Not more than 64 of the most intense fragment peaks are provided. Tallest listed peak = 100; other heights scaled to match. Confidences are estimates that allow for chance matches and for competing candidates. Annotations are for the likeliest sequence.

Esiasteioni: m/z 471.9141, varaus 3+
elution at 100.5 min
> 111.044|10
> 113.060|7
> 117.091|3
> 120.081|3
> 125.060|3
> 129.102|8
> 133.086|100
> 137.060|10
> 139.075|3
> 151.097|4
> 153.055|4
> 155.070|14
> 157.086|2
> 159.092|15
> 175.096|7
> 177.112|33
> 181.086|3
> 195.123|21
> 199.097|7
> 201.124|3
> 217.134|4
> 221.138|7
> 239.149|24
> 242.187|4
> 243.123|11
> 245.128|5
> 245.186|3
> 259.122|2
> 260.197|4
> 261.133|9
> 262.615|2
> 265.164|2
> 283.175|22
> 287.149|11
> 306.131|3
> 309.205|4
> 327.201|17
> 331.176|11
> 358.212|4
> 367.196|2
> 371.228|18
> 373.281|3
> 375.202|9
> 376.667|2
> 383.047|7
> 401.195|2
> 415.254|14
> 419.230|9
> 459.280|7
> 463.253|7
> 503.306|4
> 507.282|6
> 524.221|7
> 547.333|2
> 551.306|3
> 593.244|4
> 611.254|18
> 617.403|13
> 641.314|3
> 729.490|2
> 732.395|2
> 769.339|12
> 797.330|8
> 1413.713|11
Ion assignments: 260.197: y2 | 373.281: y3 | 617.403: y5 | 309.205: y5++ | 524.221: b4 | 262.615: b4++ | 611.254: b5 | 306.131: b5++ | 797.330: b6 | 242.187: y2-H2O | 139.075: b2-NH3++ | 593.244: b5-H2O | 769.339: a6 | 120.081: immonium F | 159.092: immonium W
Best candidate: RHDDSWPFLKL
Est. probability: 90%
Could also be: nothing close
Modifications: none
Elemental formula: C66H96N18O17
Theoretical neutral mass: 1412.7201 Da
Bond coverage: 5 of 10
Source protein: Bromodomain adjacent to zinc finger domain protein 1A (BAZ1A, Q9NRL2)
Protein positions: 1447-1457
Measured neutral mass: 1412.720 Da
Order not shown by the fragments: R1-D4, P7-F8, K10-L11

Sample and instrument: The analysed material came from Homo sapiens. The sample: material: primary tumor tissue (colon); clinical group: colorectal adenocarcinoma; extract: HLA class I peptides (W6/32 immunoprecipitation). These peptides were analyzed without prior protease digestion. Run on Orbitrap Ascend.